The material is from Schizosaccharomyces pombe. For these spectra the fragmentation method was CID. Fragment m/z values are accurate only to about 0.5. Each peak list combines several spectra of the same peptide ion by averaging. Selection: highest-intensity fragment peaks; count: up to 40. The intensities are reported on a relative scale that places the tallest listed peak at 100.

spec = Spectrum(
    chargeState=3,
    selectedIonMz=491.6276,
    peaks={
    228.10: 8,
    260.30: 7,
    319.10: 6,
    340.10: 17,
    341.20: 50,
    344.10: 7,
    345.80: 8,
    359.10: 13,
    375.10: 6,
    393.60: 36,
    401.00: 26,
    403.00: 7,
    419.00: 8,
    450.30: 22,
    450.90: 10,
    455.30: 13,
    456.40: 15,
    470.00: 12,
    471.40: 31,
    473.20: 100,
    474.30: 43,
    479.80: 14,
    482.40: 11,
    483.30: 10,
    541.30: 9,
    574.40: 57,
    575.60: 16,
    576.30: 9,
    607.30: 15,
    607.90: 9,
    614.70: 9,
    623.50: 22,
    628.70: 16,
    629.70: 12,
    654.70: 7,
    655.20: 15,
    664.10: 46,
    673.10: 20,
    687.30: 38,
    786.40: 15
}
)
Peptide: NLSSATVILSNLLK 90%
Modifications: none
Elemental formula: C65H117N17O21
Protein: Uncharacterized protein C16C4.02c (SPCC16C4.02c, O74447)
Organism: Schizosaccharomyces pombe
Order not shown by the fragments: N1-L2, S3-A5, T6-V7, S10-L12
Peak labels: 228.10 = b2, 260.30 = y2, 344.10 = y6++, 393.60 = b8++, 401.00 = y7++, 450.30 = y8++ or b9++, 473.20 = b5, 474.30 = b5 isotope, 574.40 = y5, 575.60 = y5 isotope, 607.30 = b12++, 623.50 = y12++, 664.10 = b13++, 687.30 = y6, 786.40 = b8